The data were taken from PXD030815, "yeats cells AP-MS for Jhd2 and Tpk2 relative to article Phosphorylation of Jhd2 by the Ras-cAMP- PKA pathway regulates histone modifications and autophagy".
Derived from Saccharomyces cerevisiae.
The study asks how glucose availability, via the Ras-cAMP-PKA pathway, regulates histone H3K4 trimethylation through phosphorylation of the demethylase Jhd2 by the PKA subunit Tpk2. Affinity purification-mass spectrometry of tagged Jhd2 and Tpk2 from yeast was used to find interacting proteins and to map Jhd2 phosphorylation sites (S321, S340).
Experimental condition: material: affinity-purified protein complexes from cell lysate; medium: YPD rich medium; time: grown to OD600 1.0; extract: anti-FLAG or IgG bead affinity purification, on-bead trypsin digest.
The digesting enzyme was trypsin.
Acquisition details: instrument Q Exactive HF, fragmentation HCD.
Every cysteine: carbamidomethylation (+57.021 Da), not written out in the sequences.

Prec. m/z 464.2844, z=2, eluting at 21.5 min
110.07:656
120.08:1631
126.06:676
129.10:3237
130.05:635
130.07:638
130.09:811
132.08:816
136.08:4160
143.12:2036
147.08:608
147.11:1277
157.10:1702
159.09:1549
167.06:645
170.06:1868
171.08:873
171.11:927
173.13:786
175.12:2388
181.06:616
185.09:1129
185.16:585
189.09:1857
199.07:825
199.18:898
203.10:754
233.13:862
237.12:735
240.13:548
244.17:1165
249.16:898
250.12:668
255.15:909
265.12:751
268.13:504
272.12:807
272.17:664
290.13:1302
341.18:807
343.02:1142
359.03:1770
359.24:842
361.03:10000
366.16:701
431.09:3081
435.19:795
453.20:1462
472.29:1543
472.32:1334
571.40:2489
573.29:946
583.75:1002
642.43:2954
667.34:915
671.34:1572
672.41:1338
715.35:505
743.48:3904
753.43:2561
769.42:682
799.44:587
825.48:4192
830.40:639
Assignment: SPTAVLIAR (very high)
Modified residues: none | Chemical formula: C41H74N12O12 | Precursor mass error: -0.7 ppm | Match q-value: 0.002 | Protein match: T-complex protein 1 subunit zeta (CCT6, P39079) | Peptide ends: one end was not made by the enzyme
Annotated peaks: 157.10 -> a2 | 175.12 -> y1 | 185.09 -> b2 | 268.13 -> b3-18 | 359.24 -> y3 | 472.32 -> y4 | 571.40 -> y5 | 642.43 -> y6 | 743.48 -> y7